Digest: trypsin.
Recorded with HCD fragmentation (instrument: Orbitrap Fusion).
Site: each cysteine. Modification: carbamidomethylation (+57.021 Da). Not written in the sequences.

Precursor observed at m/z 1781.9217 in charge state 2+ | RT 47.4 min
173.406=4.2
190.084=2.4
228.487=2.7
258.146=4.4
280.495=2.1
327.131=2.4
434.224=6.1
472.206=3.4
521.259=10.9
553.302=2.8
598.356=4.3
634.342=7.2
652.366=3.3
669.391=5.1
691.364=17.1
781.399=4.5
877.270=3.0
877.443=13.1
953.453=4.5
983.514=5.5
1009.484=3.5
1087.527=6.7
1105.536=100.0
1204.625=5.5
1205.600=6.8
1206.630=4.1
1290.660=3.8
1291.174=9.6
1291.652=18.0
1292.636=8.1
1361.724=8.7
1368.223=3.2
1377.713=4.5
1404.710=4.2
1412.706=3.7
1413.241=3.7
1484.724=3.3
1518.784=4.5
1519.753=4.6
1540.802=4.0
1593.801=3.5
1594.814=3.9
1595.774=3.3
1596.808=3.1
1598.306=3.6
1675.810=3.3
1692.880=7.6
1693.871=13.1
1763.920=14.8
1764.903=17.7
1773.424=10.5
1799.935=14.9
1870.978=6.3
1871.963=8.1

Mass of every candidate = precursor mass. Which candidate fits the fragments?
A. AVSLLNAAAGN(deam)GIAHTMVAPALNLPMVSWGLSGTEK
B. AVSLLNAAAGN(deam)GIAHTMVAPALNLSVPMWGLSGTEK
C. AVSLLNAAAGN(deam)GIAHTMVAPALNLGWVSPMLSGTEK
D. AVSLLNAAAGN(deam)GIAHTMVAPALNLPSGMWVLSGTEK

Answer B: AVSLLNAAAGN(deam)GIAHTMVAPALNLSVPMWGLSGTEK. A count of matched b and y ions gives 21 for A, 23 for B, 19 for C and 19 for D.

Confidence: very likely, 95%
Assignments:
- 434.224: y4
- 521.259: y5 +S
- 634.342: y6 +L
- 691.364: y7 +G
- 877.443: y8 +W
- 1105.536: y10 +PM
- 1204.625: y11 +V
- 1291.652: y12 +S
- 1404.710: y13 +L
- 1518.784: y14 +N
- 1799.935: y17 +PAL
- 1870.978: y18 +A
- 1205.600: y23^2+
- 1290.660: y25^2+ +GI
- 1596.808: y32^2+
- 258.146: b3 +AVS
- 598.356: b6 +LLN
- 669.391: b7 +A
- 983.514: b11
- 1361.724: b15
- 1593.801: b17 +TM
- 1692.880: b18 +V
- 1763.920: b19 +A
- 1087.527: y10-H2O
- 652.366: b7-NH3
- 1206.630: b14-H2O
- 1773.424: prec-NH3^2+
- 472.206: int PMWG
- 1594.814: b17 M+1
- 1693.871: b18 M+1